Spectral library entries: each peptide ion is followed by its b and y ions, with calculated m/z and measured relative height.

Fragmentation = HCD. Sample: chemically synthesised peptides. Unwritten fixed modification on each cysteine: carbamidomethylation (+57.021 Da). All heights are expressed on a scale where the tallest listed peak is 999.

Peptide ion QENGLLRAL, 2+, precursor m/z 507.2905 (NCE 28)
x:132.102 int:97 ion:y1
x:203.139 int:103 ion:y2
x:258.108 int:192 ion:b2
x:359.240 int:517 ion:y3
x:372.151 int:35 ion:b3
x:378.740 int:28 ion:y7(2+)
x:406.225 int:15 ion:b7(2+)
x:429.173 int:10 ion:b4
x:441.743 int:134 ion:b8(2+)
x:472.324 int:999 ion:y4
x:542.257 int:13 ion:b5
x:585.408 int:229 ion:y5
x:642.430 int:483 ion:y6
x:756.473 int:854 ion:y7
x:885.515 int:149 ion:y8

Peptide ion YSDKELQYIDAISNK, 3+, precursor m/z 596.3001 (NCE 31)
x:147.113 int:58 ion:y1
x:251.103 int:91 ion:b2
x:261.156 int:158 ion:y2
x:348.188 int:450 ion:y3
x:366.130 int:21 ion:b3
x:368.679 int:18 ion:b6(2+)
x:380.714 int:25 ion:y7(2+)
x:432.709 int:105 ion:b7(2+)
x:461.272 int:200 ion:y4
x:494.225 int:39 ion:b4
x:514.240 int:50 ion:b8(2+)
x:532.309 int:269 ion:y5
x:623.267 int:97 ion:b5
x:628.296 int:24 ion:b10(2+)
x:647.336 int:999 ion:y6
x:647.338 int:999 ion:y11(2+)
x:711.385 int:30 ion:y12(2+)
x:736.351 int:155 ion:b6
x:760.420 int:331 ion:y7
x:768.899 int:44 ion:y13(2+)
x:812.415 int:88 ion:y14(2+)
x:864.410 int:374 ion:b7
x:923.483 int:251 ion:y8
x:1027.473 int:258 ion:b8
x:1051.542 int:36 ion:y9
x:1164.626 int:32 ion:y10
x:1293.668 int:23 ion:y11

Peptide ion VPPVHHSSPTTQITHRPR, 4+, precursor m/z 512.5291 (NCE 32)
x:175.119 int:25 ion:y1
x:197.128 int:170 ion:b2
x:272.172 int:62 ion:y2
x:283.169 int:14 ion:y4(2+)
x:294.181 int:24 ion:b3
x:333.693 int:17 ion:y5(2+)
x:334.187 int:154 ion:b6(2+)
x:390.235 int:12 ion:y6(2+)
x:402.895 int:103 ion:y10(3+)
x:421.219 int:7 ion:b8(2+)
x:428.273 int:14 ion:y3
x:454.265 int:19 ion:y7(2+)
x:494.928 int:16 ion:b14(3+)
x:504.789 int:101 ion:y8(2+)
x:506.603 int:204 ion:y13(3+)
x:540.615 int:57 ion:b15(3+)
x:552.289 int:635 ion:y14(3+)
x:555.312 int:108 ion:y9(2+)
x:565.332 int:29 ion:y4
x:585.312 int:92 ion:y15(3+)
x:603.839 int:501 ion:y10(2+)
x:617.663 int:999 ion:y16(3+)
x:647.355 int:328 ion:y11(2+)
x:650.013 int:539 ion:y17(3+)
x:666.379 int:41 ion:y5
x:667.367 int:16 ion:b6
x:690.871 int:806 ion:y12(2+)
x:691.365 int:495 ion:b13(2+)
x:741.889 int:15 ion:b14(2+)
x:759.400 int:734 ion:y13(2+)
x:779.464 int:20 ion:y6
x:810.418 int:12 ion:b15(2+)
x:827.930 int:186 ion:y14(2+)
x:877.464 int:30 ion:y15(2+)
x:907.522 int:11 ion:y7
x:925.990 int:21 ion:y16(2+)
x:1109.617 int:8 ion:y9

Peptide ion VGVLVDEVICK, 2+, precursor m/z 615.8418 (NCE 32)
x:147.113 int:277 ion:y1
x:157.097 int:269 ion:b2
x:256.166 int:939 ion:b3
x:307.143 int:716 ion:y2
x:369.250 int:347 ion:b4
x:420.228 int:427 ion:y3
x:431.721 int:12 ion:y7(2+)
x:468.318 int:35 ion:b5
x:488.263 int:25 ion:y8(2+)
x:519.296 int:171 ion:y4
x:537.797 int:8 ion:y9(2+)
x:583.345 int:12 ion:b6
x:648.339 int:257 ion:y5
x:712.388 int:74 ion:b7
x:763.365 int:900 ion:y6
x:811.456 int:12 ion:b8
x:862.434 int:999 ion:y7
x:975.518 int:740 ion:y8
x:1074.586 int:73 ion:y9
x:1131.608 int:231 ion:y10

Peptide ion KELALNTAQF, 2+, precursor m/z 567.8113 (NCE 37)
x:166.086 int:999 ion:y1
x:258.145 int:166 ion:b2
x:278.179 int:13 ion:b5(2+)
x:294.145 int:245 ion:y2
x:335.200 int:36 ion:b6(2+)
x:365.182 int:28 ion:y3
x:371.229 int:250 ion:b3
x:385.724 int:119 ion:b7(2+)
x:421.243 int:16 ion:b8(2+)
x:442.266 int:410 ion:b4
x:466.230 int:5 ion:y4
x:555.350 int:487 ion:b5
x:580.273 int:5 ion:y5
x:669.393 int:249 ion:b6
x:693.357 int:16 ion:y6
x:770.441 int:197 ion:b7
x:841.478 int:127 ion:b8
x:969.536 int:32 ion:b9

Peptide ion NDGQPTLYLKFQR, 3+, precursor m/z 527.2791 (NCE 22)
x:175.119 int:7 ion:y1
x:230.077 int:219 ion:b2
x:287.099 int:35 ion:b3
x:289.674 int:5 ion:y4(2+)
x:303.178 int:3 ion:y2
x:346.216 int:7 ion:y5(2+)
x:415.157 int:94 ion:b4
x:427.748 int:11 ion:y6(2+)
x:450.246 int:17 ion:y3
x:484.290 int:9 ion:y7(2+)
x:534.814 int:22 ion:y8(2+)
x:578.341 int:10 ion:y4
x:583.340 int:999 ion:y9(2+)
x:647.369 int:54 ion:y10(2+)
x:675.880 int:567 ion:y11(2+)
x:691.425 int:9 ion:y5
x:733.394 int:157 ion:y12(2+)
x:854.488 int:11 ion:y6
x:967.572 int:6 ion:y7
x:1165.673 int:11 ion:y9

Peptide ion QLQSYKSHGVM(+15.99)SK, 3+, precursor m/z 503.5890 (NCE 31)
x:147.113 int:169 ion:y1
x:234.145 int:105 ion:y2
x:242.150 int:207 ion:b2
x:337.668 int:238 ion:y6(2+)
x:370.208 int:46 ion:b3
x:381.180 int:307 ion:y3
x:381.184 int:307 ion:y7(2+)
x:445.232 int:233 ion:y8(2+)
x:480.249 int:87 ion:y4
x:526.763 int:234 ion:y9(2+)
x:537.270 int:495 ion:y5
x:570.279 int:999 ion:y10(2+)
x:634.309 int:499 ion:y11(2+)
x:674.329 int:191 ion:y6
x:690.851 int:201 ion:y12(2+)
x:761.361 int:252 ion:y7
x:889.456 int:73 ion:y8

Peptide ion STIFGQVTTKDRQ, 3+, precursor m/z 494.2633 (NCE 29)
x:147.076 int:13 ion:y1
x:189.087 int:201 ion:b2
x:273.653 int:2 ion:y4(2+)
x:302.171 int:28 ion:b3
x:303.178 int:52 ion:y2
x:324.177 int:9 ion:y5(2+)
x:374.701 int:22 ion:y6(2+)
x:418.204 int:31 ion:y3
x:424.235 int:69 ion:y7(2+)
x:449.239 int:4 ion:b4
x:488.265 int:134 ion:y8(2+)
x:516.775 int:492 ion:y9(2+)
x:546.299 int:35 ion:y4
x:590.309 int:999 ion:y10(2+)
x:634.320 int:2 ion:b6
x:646.852 int:356 ion:y11(2+)
x:647.347 int:287 ion:y5
x:667.857 int:1 ion:b12(2+)
x:697.375 int:14 ion:y12(2+)
x:748.395 int:135 ion:y6
x:847.463 int:62 ion:y7
x:975.522 int:6 ion:y8
x:1032.543 int:34 ion:y9
x:1179.612 int:5 ion:y10

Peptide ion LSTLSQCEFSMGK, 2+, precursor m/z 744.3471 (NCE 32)
x:147.113 int:178 ion:y1
x:201.123 int:208 ion:b2
x:204.134 int:299 ion:y2
x:302.171 int:126 ion:b3
x:335.175 int:197 ion:y3
x:422.207 int:378 ion:y4
x:493.707 int:37 ion:y8(2+)
x:569.275 int:221 ion:y5
x:593.765 int:32 ion:y10(2+)
x:698.318 int:148 ion:y6
x:858.348 int:435 ion:y7
x:986.407 int:189 ion:y8
x:1073.439 int:999 ion:y9
x:1186.523 int:247 ion:y10
x:1287.571 int:186 ion:y11
x:1374.603 int:78 ion:y12

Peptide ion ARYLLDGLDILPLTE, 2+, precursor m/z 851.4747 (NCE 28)
x:148.060 int:40 ion:y1
x:228.146 int:9 ion:b2
x:249.108 int:492 ion:y2
x:362.192 int:33 ion:y3
x:391.209 int:4 ion:b3
x:451.758 int:10 ion:b8(2+)
x:459.245 int:999 ion:y4
x:504.293 int:15 ion:b4
x:509.272 int:68 ion:b9(2+)
x:565.814 int:55 ion:b10(2+)
x:572.329 int:94 ion:y5
x:617.377 int:22 ion:b5
x:622.356 int:24 ion:b11(2+)
x:670.882 int:36 ion:b12(2+)
x:685.413 int:2 ion:y6
x:727.424 int:3 ion:b13(2+)
x:732.404 int:66 ion:b6
x:777.948 int:9 ion:b14(2+)
x:789.425 int:6 ion:b7
x:800.440 int:2 ion:y7
x:902.509 int:20 ion:b8
x:970.546 int:1 ion:y9
x:1017.536 int:110 ion:b9
x:1130.620 int:134 ion:b10
x:1243.704 int:548 ion:b11
x:1340.757 int:1 ion:b12
x:1453.841 int:45 ion:b13
x:1554.889 int:1 ion:b14

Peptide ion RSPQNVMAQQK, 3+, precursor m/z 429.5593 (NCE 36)
x:147.113 int:143 ion:y1
x:235.130 int:68 ion:b4(2+)
x:244.140 int:385 ion:b2
x:275.171 int:163 ion:y2
x:403.230 int:35 ion:y3
x:469.252 int:665 ion:b4
x:474.267 int:463 ion:y4
x:583.295 int:999 ion:b5
x:605.308 int:400 ion:y5
x:682.363 int:35 ion:b6
x:704.376 int:28 ion:y6

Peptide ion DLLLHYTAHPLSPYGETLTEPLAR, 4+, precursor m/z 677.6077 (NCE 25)
x:175.119 int:62 ion:y1
x:228.650 int:130 ion:y4(2+)
x:229.118 int:67 ion:b2
x:246.156 int:37 ion:y2
x:342.202 int:42 ion:b3
x:343.695 int:81 ion:y6(2+)
x:359.240 int:21 ion:y3
x:400.237 int:47 ion:y7(2+)
x:450.761 int:28 ion:y8(2+)
x:456.293 int:891 ion:y4
x:532.780 int:50 ion:b9(2+)
x:585.336 int:404 ion:y5
x:592.345 int:38 ion:b5
x:594.312 int:17 ion:y16(3+)
x:603.305 int:45 ion:b16(3+)
x:625.325 int:40 ion:y11(2+)
x:636.988 int:147 ion:b17(3+)
x:637.848 int:30 ion:b11(2+)
x:673.851 int:373 ion:y12(2+)
x:681.364 int:95 ion:b12(2+)
x:686.383 int:999 ion:y6
x:708.365 int:95 ion:b19(3+)
x:773.909 int:30 ion:y14(2+)
x:789.409 int:27 ion:y21(3+)
x:799.467 int:145 ion:y7
x:811.422 int:288 ion:b14(2+)
x:821.425 int:23 ion:b22(3+)
x:839.933 int:148 ion:b15(2+)
x:900.515 int:42 ion:y8
x:904.454 int:409 ion:b16(2+)
x:954.978 int:370 ion:b17(2+)
x:1011.520 int:91 ion:b18(2+)
x:1064.552 int:45 ion:b9

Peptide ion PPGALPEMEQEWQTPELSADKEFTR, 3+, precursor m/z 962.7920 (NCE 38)
x:175.119 int:316 ion:y1
x:195.113 int:52 ion:b2
x:252.134 int:69 ion:b3
x:276.167 int:50 ion:y2
x:323.171 int:415 ion:b4
x:423.235 int:280 ion:y3
x:436.255 int:834 ion:b5
x:477.238 int:68 ion:y8(2+)
x:533.780 int:72 ion:y9(2+)
x:552.278 int:138 ion:y4
x:598.301 int:49 ion:y10(2+)
x:646.828 int:122 ion:y11(2+)
x:662.351 int:427 ion:b7
x:680.373 int:935 ion:y5
x:793.391 int:281 ion:b8
x:795.400 int:178 ion:y6
x:866.437 int:193 ion:y7
x:922.434 int:348 ion:b9
x:953.469 int:500 ion:y8
x:1050.492 int:186 ion:b10
x:1066.553 int:353 ion:y9
x:1179.535 int:449 ion:b11
x:1195.595 int:111 ion:y10
x:1292.648 int:999 ion:y11
x:1365.614 int:50 ion:b12
x:1393.696 int:222 ion:y12
x:1521.754 int:52 ion:y13

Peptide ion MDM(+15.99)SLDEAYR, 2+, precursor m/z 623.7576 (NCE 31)
x:175.119 int:174 ion:y1
x:247.075 int:270 ion:b2
x:338.182 int:123 ion:y2
x:394.110 int:172 ion:b3
x:409.219 int:220 ion:y3
x:481.142 int:49 ion:b4
x:500.724 int:107 ion:y8(2+)
x:538.262 int:406 ion:y4
x:558.237 int:45 ion:y9(2+)
x:653.289 int:864 ion:y5
x:766.373 int:488 ion:y6
x:853.405 int:999 ion:y7
x:1000.440 int:206 ion:y8
x:1115.467 int:222 ion:y9